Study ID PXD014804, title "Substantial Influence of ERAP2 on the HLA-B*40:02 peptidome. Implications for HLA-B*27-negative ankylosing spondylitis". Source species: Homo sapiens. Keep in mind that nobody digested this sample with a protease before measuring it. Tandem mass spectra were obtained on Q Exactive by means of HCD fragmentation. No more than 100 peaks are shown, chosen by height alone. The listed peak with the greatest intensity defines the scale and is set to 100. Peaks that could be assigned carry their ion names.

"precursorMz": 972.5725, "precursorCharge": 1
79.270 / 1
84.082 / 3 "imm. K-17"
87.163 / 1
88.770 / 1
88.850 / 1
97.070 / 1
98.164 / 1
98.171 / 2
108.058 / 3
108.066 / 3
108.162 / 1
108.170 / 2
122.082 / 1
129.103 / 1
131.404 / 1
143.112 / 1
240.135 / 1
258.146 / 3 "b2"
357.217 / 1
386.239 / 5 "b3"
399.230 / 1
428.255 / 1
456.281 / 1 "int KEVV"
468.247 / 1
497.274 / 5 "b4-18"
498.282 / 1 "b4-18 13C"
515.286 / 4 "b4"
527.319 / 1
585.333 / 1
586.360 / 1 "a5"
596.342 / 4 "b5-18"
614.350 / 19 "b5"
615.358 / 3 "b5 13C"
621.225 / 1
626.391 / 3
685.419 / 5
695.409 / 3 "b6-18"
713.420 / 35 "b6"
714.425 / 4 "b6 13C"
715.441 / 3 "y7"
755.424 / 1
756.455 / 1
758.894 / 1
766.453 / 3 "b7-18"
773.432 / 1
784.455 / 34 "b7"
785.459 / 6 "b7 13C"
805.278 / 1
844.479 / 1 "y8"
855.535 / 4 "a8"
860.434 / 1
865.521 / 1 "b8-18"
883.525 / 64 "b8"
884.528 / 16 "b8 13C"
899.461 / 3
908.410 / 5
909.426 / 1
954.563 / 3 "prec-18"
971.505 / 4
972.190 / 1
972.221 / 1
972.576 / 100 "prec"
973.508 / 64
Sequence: KEKEVVAVA (almost certain, 99%)
Elemental formula: C43H77N11O14
Calculated mass: 971.5651 Da
Error: +0.1 ppm
Protein: Serine/threonine-protein kinase SMG1 (SMG1, Q96Q15)
Species: Homo sapiens